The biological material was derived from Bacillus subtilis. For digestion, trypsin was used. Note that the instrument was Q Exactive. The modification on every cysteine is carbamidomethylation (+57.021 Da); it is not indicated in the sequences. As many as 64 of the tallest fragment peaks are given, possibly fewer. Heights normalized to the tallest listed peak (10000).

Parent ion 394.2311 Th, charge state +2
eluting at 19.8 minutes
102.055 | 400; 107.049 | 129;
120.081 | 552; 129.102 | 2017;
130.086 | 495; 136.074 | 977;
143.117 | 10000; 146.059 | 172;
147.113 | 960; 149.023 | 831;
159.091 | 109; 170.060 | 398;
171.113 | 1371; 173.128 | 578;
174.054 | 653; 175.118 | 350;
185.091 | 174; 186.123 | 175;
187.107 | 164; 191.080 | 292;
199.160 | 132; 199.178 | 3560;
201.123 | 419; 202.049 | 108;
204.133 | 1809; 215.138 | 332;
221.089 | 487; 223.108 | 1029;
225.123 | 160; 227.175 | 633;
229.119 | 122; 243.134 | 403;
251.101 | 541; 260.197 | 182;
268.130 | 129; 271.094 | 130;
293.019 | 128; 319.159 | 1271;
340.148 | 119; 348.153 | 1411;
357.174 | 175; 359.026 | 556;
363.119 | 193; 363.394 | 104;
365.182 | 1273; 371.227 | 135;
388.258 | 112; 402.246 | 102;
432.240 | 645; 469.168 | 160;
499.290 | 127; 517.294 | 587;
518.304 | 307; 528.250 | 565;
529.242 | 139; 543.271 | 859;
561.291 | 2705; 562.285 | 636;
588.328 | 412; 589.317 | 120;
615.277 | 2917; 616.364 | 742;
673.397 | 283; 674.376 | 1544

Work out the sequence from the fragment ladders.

Taking the precursor at m/z 394.2311 with its charge of 2+, we get a neutral mass of 786.448 Da.

The y-ion series, read from the C-terminus, with a start of 19.018 (water plus a proton):
y1 147.113: +128.095 = K
y2 204.133: +57.020 = G
y3 319.159: +115.026 = D
y4 432.240: +113.081 = L/I
y5 561.291: +129.051 = E
y6 674.376: +113.085 = L/I
Intact peptide (MH+) less the final y ion: 113.08 = L/I

Assigned peptide IIEIDGK, theoretical mass 786.449 Da. The mass differences alone cannot distinguish L from I.

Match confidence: secure
Fragment assignments:
mz,ion
102.055,Imm-E
129.102,y1-H2O
130.086,y1-NH3
147.113,y1
186.123,y2-H2O
187.107,y2-NH3
199.178,a2
204.133,y2
227.175,b2
319.159,y3
432.240,y4
543.271,y5-H2O
561.291,y5
674.376,y6